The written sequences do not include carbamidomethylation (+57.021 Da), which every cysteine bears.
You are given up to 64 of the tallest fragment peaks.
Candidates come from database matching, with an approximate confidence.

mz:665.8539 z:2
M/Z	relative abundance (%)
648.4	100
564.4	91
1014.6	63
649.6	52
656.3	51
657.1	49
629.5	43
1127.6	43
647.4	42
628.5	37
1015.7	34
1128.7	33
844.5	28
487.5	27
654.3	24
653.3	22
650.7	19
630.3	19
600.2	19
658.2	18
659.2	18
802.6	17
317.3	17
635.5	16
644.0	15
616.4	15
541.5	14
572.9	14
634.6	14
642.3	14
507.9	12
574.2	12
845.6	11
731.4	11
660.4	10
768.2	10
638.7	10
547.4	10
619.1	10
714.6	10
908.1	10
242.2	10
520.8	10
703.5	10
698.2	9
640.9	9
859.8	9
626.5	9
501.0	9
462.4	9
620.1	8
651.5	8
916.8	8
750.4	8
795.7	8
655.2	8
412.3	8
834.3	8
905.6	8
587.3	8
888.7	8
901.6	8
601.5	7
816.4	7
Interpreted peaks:
y3 +LQG 317.3
y5 +GL 487.5
b6 731.4
b7 +I 844.5
b8 +G 901.6
b9 +L 1014.6
b10 +L 1127.6
y4-H2O 412.3
a7 816.4
b7 isotope 845.6
b9 isotope 1015.7
b10 isotope 1128.7
Best candidate: VPNYEQIGLLQG
Posterior probability: 90%
Alternative assignments: none found
Formula: C60H95N15O19; Backbone bonds with an ion: 5 of 11; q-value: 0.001; Stretches of unproven order: V1-Q6, Q11-G12

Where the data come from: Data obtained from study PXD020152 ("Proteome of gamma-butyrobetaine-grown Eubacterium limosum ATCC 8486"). Sampled organism(s): Eubacterium limosum. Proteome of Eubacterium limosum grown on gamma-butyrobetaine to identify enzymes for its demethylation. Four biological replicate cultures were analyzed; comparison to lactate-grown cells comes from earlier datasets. Sample conditions: strain: ATCC 8486; genome: CP019962.1; material: cells; treatment: gamma-butyrobetaine as growth substrate; dose: 50 mM; medium: defined anaerobic low salt medium. The protein sample was treated with trypsin for digestion. Instrument: Orbitrap Fusion. Expect fragment mass errors of up to 0.5 m/z.